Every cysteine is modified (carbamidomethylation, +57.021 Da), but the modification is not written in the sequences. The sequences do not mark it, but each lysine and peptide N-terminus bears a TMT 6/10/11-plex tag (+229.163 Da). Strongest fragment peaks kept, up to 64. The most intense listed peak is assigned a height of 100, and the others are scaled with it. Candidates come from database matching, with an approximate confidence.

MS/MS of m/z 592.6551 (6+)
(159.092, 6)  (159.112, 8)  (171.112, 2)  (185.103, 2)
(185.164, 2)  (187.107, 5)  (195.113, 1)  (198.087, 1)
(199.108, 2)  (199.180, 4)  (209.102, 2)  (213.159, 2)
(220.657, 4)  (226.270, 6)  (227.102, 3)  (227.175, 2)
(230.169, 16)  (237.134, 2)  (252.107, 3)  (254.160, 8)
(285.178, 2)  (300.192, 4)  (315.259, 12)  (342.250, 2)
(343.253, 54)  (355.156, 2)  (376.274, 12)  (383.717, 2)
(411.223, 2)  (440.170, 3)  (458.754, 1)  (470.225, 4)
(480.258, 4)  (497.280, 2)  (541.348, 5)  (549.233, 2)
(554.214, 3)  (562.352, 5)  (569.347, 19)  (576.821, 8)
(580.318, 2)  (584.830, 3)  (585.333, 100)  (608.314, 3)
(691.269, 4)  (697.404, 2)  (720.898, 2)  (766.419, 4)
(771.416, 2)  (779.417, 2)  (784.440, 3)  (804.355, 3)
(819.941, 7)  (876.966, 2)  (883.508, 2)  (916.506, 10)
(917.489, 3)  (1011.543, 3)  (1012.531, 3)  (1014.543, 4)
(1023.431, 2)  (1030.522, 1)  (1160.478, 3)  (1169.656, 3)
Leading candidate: IPEQSVLLLHACAHNPTGVDPRPEQWK
Chance of being right: 0.99
Elemental formula: C153[13C]8H254N42[15N]2O44S | Calculated monoisotopic mass: 3549.8920 Da | Explained intensity: 84% | Protein's organism: Homo sapiens | Measured neutral mass: 3549.887 Da
Fragment ions: {"376.274": "y1 +K", "562.352": "y2 +W", "916.506": "y5 +PEQ", "458.754": "y5 2+", "1169.656": "y7 +PR", "585.333": "y7 2+", "720.898": "y10 2+ +GVD", "771.416": "y11 2+ +T", "819.941": "y12 2+ +P", "876.966": "y13 2+ +N", "343.253": "b1 +I", "569.347": "b3 +PE", "697.404": "b4 +Q", "784.440": "b5 +S", "883.508": "b6 +V", "576.821": "y7-NH3 2+", "766.419": "b5-H2O", "315.259": "a1", "541.348": "a3", "159.112": "internal SV-CO", "171.112": "internal PT-CO", "185.164": "internal VL-CO", "187.107": "internal SV", "199.108": "internal PT", "199.180": "internal LL-CO", "209.102": "internal HA", "213.159": "internal VL", "227.102": "internal PE", "227.175": "internal LL", "252.107": "internal HN", "254.160": "internal PR", "300.192": "internal SVL", "440.170": "internal HACA", "470.225": "internal PTGVD", "480.258": "internal PRPE", "608.314": "internal PRPEQ", "159.092": "W immonium", "230.169": "whole tag"}

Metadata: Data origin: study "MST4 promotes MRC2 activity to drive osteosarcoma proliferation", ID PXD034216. Derived from Homo sapiens. Conditions of this sample: strain: SaOS-2; material: osteosarcoma cells; tmt mix: MST4 overexpression and empty vector control, three replicates each. Digestion of the proteins employed trypsin. Instrument and fragmentation method: Orbitrap Fusion, HCD.